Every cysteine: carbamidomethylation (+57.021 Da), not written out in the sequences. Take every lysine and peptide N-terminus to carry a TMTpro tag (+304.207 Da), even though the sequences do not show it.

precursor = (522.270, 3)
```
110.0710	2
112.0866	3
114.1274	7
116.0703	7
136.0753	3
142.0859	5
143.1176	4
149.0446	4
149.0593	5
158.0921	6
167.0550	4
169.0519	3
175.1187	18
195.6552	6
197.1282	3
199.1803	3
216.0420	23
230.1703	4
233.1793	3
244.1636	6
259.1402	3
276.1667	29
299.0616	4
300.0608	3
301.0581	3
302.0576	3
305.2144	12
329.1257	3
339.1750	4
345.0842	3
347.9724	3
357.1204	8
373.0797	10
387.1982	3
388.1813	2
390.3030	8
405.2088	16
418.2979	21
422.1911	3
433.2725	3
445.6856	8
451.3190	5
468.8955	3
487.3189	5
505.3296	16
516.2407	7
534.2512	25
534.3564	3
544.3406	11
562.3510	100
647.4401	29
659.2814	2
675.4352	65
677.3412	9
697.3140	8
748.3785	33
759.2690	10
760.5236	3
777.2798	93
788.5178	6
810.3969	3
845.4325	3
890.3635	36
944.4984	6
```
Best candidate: ISGLIY[+79.9663]EETR, 0.99
Share of listed intensity explained: 78% | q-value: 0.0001 | Taxon: Homo sapiens | Precursor neutral mass: 1563.788 Da | Order not shown by the fragments: none
Fragment assignments:
112.0866,immonium R-NH3
136.0753,immonium Y
158.0921,y1-NH3+
175.1187,y1+
216.0420,immonium Y(ph)
259.1402,y2-NH3+
276.1667,y2+
305.2144,whole tag
329.1257,int(IY[+79.9663]-CO)
345.0842,int(Y[+79.9663]E-CO)
357.1204,int(IY[+79.9663])
373.0797,int(Y[+79.9663]E)
387.1982,y3-H2O+
388.1813,y3-NH3+
390.3030,a1+
405.2088,y3+
418.2979,b1+
445.6856,y6++
487.3189,b2-H2O+
505.3296,b2+
516.2407,y4-H2O+
534.2512,y4+
534.3564,a3+
544.3406,b3-H2O+
562.3510,b3+
647.4401,a4+
675.4352,b4+
759.2690,y5-H2O+
760.5236,a5+
777.2798,y5+
788.5178,b5+
890.3635,y6+

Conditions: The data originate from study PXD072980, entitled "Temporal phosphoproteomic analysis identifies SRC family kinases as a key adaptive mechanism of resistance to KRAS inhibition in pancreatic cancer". The sample material stems from Homo sapiens. Conditions of this sample: strain: Panc 04.03; material: pancreatic cancer cells. Enzyme used for proteolysis: trypsin. Fragmentation: HCD; instrument: Orbitrap Exploris 480.